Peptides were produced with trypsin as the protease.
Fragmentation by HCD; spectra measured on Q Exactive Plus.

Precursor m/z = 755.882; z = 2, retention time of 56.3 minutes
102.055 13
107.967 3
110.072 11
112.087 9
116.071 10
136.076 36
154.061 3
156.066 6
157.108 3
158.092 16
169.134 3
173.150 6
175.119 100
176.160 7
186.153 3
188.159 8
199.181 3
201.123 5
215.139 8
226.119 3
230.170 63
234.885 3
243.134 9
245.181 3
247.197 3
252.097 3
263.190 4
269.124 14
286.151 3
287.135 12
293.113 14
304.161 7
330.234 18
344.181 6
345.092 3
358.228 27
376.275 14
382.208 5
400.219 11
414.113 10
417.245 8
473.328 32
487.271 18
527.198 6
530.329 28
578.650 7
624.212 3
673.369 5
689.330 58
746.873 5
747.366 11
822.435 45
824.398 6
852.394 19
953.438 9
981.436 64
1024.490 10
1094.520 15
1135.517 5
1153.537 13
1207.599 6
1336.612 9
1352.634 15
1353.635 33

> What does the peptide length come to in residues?
A total of 10 residues.

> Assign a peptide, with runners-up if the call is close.
[TMT6plex]-QESDYEILER
Match confidence: confident, 99%

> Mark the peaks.
175.119 → y1
981.436 → b6
230.170 → cleaved tag
689.330 → b4
822.435 → y6
136.076 → immonium Y
530.329 → y4
358.228 → b1
852.394 → b5
330.234 → a1
487.271 → b2
158.092 → y1-NH3
1094.520 → b7
293.113 → YE internal
102.055 → immonium E
1153.537 → y9
287.135 → y2-NH3
747.366 → precursor-NH3 2+
400.219 → y3-NH3
1024.490 → y8
953.438 → a6
112.087 → immonium R-NH3
243.134 → EI internal
215.139 → EI-CO internal
417.245 → y3
304.161 → y2
824.398 → a5
1207.599 → b8
746.873 → precursor-H2O 2+
1135.517 → y9-H2O
157.108 → y1-H2O
286.151 → y2-H2O

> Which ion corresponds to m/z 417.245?
Ion y3 is the peak at m/z 417.245: the last 3 residues (LER), charge 1+.